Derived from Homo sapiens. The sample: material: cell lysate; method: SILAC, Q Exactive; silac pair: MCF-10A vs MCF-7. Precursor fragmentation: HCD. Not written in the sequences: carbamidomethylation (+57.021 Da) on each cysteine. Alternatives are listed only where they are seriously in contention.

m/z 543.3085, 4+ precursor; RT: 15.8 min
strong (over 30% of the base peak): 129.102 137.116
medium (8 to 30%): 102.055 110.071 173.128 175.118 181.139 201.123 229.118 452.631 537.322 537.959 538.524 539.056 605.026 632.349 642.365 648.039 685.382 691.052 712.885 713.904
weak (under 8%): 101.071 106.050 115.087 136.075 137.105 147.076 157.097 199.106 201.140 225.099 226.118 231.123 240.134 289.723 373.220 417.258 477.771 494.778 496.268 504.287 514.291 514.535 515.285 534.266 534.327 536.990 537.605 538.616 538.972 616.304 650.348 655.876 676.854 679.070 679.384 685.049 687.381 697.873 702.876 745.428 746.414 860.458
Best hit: VEEFKRKHKKDISQNKR
How sure: 0.99
Mods: none | Formula: C94H160N32O27 | Error: -3.8 ppm | Matched intensity: 33% | Cleavages seen: 9 of 16 | Measured neutral mass: 2169.205 Da | Order taken from the database: F4-K9, S13-Q14, N15-K16
Peaks accounted for:
y16+++: 691.052
H immonium: 110.071
a2: 201.123
y15+++: 648.039
y1: 175.118
p-NH3++++: 539.056
b2: 229.118
E immonium: 102.055
y14+++: 605.026
y5: 632.349
y7: 860.458
y6++: 373.220
Q immonium: 101.071
y6: 745.428
y3: 417.258
y8++: 494.778
b5-NH3: 616.304